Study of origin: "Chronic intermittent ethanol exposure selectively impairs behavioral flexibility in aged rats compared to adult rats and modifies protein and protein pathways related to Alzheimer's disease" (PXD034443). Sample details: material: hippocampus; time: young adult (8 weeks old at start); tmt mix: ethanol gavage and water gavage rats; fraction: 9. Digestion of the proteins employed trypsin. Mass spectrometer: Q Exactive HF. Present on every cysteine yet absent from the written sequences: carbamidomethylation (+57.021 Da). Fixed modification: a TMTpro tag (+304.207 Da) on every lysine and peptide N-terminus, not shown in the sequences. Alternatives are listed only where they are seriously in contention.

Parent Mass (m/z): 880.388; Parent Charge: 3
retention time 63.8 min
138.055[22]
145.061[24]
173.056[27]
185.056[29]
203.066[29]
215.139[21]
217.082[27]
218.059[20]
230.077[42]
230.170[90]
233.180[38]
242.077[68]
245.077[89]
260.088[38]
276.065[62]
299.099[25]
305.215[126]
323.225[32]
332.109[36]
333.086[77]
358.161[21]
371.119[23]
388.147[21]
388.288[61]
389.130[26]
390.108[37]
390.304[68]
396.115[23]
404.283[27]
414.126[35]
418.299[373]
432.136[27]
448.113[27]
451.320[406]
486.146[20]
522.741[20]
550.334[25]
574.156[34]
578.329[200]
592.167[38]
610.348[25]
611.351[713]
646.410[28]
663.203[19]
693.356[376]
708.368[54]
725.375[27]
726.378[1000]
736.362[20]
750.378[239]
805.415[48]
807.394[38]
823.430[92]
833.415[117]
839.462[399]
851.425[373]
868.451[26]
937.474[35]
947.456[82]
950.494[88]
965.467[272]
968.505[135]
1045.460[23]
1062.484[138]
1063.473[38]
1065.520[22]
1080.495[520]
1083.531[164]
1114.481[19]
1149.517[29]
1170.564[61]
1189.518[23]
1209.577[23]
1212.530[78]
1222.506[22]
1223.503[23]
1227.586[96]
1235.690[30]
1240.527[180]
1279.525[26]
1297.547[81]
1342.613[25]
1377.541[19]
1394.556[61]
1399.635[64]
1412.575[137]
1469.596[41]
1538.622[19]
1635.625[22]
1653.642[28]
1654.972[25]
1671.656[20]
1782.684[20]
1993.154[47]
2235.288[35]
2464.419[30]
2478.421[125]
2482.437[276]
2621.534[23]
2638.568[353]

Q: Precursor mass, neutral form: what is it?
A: 2638.142 Da, found by subtracting 1.00728 from the m/z and multiplying the difference by 3.

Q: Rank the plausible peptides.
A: LCDGTNDCGDGSDELDCK
Probability correct: 0.99

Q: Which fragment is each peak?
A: 145.061 is internal-GS, 173.056 is internal-DG, 185.056 is internal-SD-H2O, 203.066 is internal-SD, 217.082 is internal-DE-CO, 218.059 is internal-CG, 230.077 is internal-ND, 242.077 is internal-DGS-H2O, 245.077 is internal-DE, 260.088 is internal-DGS, 276.065 is internal-CD, 305.215 is cleaved tag, 332.109 is internal-SDE, 333.086 is internal-CDG, 358.161 is internal-DEL, 388.147 is internal-DGTN, 389.130 is internal-GSDE, 390.108 is internal-NDC, 390.304 is a1, 418.299 is b1, 448.113 is internal-DCGD, 451.320 is y1, 550.334 is a2, 578.329 is b2, 611.351 is y2, 693.356 is b3, 708.368 is y3-H2O, 726.378 is y3, 750.378 is b4, 823.430 is a5, 833.415 is b5-H2O, 839.462 is y4, 851.425 is b5, 937.474 is a6, 947.456 is b6-H2O, 950.494 is y5-H2O, 965.467 is b6, 968.505 is y5, 1062.484 is b7-H2O, 1063.473 is b7-NH3, 1065.520 is y6-H2O, 1080.495 is b7, 1083.531 is y6, 1170.564 is y7, 1209.577 is y8-H2O, 1212.530 is a8, 1222.506 is b8-H2O, 1223.503 is b8-NH3, 1227.586 is y8, 1240.527 is b8, 1279.525 is b9-H2O, 1297.547 is b9, 1342.613 is y9, 1394.556 is b10-H2O, 1399.635 is y10, 1412.575 is b10, 1469.596 is b11, 1538.622 is b12-H2O, 1653.642 is b13-H2O, 1671.656 is b13, 1782.684 is b14-H2O

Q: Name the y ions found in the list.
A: y1, y2, y3, y4, y5, y6, y7, y8, y9 and y10.

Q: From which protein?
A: LDL receptor related protein 1B (Lrp1b, F1M443), residues 2247 to 2264 (shared; other genes: 1).

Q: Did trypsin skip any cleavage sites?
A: No.